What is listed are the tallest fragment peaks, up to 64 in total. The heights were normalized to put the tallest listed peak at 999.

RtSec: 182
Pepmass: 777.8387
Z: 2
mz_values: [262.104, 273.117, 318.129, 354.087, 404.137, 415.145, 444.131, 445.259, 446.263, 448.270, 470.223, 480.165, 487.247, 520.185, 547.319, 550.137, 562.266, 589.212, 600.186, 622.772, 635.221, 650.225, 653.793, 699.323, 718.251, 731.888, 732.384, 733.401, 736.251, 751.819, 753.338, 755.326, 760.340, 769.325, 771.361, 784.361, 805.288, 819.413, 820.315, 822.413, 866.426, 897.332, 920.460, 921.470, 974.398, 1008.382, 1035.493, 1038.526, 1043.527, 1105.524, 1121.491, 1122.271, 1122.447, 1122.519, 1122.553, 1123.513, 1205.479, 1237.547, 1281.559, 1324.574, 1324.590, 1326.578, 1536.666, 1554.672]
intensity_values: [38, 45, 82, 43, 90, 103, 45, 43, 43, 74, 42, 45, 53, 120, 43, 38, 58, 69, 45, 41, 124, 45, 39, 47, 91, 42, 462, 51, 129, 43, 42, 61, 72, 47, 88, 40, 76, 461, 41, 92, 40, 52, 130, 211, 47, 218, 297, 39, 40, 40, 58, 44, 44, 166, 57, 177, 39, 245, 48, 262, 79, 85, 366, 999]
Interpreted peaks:
m/z 446.263: y3 +LE(cam)K
m/z 547.319: y4 +T
m/z 732.384: y6 +GQ
m/z 819.413: y7 +S
m/z 920.460: y8 +T
m/z 1035.493: y9 +D
m/z 1122.519: y10 +S
m/z 1237.547: y11 +D
m/z 1324.590: y12 +S
m/z 318.129: b3 +TES
m/z 520.185: b5 +DS
m/z 635.221: b6 +D
m/z 736.251: b7 +T
m/z 1008.382: b10 +SGQ
m/z 653.793: y12-H2O++
m/z 415.145: b4-H2O
m/z 718.251: b7-H2O
m/z 805.288: b8-H2O
m/z 1205.479: b12-NH3
m/z 769.325: p-NH3++
m/z 1554.672: p
m/z 273.117: internal SGQ
m/z 1123.513: y10 iso1
ID: TESDSDTSGQTLE(cam)K
Est. probability: 0.70
Alternative assignments: something else (prob. 0.30)

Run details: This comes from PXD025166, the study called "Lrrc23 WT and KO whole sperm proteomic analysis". Sampled organism(s): Mus musculus. Sample conditions: material: sperm; genotype: wild type; extract: urea lysate, trypsin digest. Digestion enzyme: trypsin. The mass spectrometer used for acquisition was timsTOF Pro.